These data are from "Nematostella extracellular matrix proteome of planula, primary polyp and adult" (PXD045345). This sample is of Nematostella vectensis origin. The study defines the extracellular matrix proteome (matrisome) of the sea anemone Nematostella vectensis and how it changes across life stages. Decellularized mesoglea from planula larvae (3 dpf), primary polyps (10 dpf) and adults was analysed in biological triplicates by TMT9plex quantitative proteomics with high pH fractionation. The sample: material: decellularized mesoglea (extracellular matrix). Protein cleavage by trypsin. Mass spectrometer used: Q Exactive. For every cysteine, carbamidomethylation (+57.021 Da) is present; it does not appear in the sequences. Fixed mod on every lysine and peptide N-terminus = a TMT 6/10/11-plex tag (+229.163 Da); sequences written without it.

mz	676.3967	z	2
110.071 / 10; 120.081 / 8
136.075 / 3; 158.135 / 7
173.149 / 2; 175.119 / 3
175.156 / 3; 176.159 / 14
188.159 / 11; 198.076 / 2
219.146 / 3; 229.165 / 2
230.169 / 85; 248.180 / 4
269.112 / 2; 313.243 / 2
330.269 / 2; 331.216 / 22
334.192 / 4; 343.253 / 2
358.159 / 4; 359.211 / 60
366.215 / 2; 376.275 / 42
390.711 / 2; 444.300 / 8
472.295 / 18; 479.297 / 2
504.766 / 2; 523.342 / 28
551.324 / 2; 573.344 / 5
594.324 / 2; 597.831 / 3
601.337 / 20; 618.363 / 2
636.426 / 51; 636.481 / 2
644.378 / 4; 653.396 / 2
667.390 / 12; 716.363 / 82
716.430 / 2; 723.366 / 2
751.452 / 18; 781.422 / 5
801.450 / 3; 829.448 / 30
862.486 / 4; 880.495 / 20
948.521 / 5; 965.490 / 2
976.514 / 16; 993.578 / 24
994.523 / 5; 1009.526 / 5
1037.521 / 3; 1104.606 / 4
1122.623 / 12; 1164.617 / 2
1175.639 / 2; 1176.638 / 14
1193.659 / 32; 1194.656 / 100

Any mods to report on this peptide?
None.

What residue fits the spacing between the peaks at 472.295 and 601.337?
The interval measures 129.042 and matches glutamate (E), residue mass 129.043.

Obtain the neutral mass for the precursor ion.
Applying (m/z − 1.00728) × 2 yields 1350.779 Da.

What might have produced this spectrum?
EIEDLFK
Confidence in the match: very strong, 99%

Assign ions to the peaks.
376.275 is y1+, 523.342 is y2+, 636.426 is y3+, 751.452 is y4+, 880.495 is y5+, 993.578 is y6+, 359.211 is b1+, 472.295 is b2+, 601.337 is b3+, 716.363 is b4+, 829.448 is b5+, 976.514 is b6+, 862.486 is y5-H2O+, 331.216 is a1+, 444.300 is a2+, 573.344 is a3+, 801.450 is a5+, 948.521 is a6+, 667.390 is precursor-H2O++, 358.159 is internal IED, 120.081 is immonium F, 230.169 is tag ion

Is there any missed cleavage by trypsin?
Missed sites: 0.

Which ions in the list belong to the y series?
y1, y2, y3, y4, y5 and y6.

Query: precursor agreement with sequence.
The expected m/z is 676.3973, making the error -0.9 ppm.

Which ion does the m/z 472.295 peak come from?
The annotation at m/z 472.295 is b2+, which stands for the first 2 residues (EI), charge 1+.